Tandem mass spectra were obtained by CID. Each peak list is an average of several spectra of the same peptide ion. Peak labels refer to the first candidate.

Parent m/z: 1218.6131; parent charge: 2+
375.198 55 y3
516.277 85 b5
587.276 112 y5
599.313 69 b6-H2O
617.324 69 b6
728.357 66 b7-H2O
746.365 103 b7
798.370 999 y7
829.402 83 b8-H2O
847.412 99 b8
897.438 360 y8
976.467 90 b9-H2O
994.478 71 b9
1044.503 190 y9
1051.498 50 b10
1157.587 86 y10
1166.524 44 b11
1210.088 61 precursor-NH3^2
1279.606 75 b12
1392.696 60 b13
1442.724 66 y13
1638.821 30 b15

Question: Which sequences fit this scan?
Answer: VATMLTETFGDLLFVPNPDPMK
Probability correct: 99%

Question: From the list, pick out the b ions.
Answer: b5, b6, b7, b8, b9, b10, b11, b12, b13 and b15.

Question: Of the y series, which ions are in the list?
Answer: y3, y5, y7, y8, y9, y10 and y13.